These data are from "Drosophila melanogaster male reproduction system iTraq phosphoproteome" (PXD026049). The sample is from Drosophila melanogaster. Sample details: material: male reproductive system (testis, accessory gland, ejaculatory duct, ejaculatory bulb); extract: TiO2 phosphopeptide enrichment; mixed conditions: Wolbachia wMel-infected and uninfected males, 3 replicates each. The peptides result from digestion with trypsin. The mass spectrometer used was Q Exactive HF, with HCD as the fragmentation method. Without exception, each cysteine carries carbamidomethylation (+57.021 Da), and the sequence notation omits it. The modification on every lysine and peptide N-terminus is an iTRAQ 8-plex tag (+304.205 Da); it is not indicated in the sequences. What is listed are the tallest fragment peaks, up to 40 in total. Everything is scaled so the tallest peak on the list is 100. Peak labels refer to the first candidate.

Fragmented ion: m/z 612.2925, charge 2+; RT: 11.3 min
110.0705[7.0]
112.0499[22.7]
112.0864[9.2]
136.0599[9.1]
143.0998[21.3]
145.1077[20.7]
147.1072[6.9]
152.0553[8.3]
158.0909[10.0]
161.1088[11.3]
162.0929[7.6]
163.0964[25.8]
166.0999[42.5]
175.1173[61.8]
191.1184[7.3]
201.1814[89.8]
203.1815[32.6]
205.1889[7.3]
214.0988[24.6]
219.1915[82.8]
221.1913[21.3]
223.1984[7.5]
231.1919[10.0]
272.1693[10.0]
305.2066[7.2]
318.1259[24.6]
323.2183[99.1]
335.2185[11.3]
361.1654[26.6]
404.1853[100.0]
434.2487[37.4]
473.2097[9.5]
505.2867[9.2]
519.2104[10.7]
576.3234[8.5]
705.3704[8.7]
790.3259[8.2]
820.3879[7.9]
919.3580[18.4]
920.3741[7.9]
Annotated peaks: 175.1173 is y1 +R; 404.1853 is y4 +GGD; 519.2104 is y5 +N[Deamidated]; 790.3259 is y8 +AAE; 434.2487 is b1 +E; 505.2867 is b2 +A; 576.3234 is b3 +A; 705.3704 is b4 +E; 820.3879 is b5 +N[Deamidated]; 158.0909 is y1-NH3; 112.0864 is immonium R-NH3
Call: EAAEN[Deamidated]GGDR (firm)
Mods: deamidation on N5
Molecular formula: C41[13C]7H78N15[15N]O21
Calculated mass: 1222.5733 Da
Precursor mass error: -2.3 ppm
Cleavages seen: 6 of 8
From protein: Heat shock protein 68 (Hsp68, O97125)
Residues: 549-557
Species: Drosophila melanogaster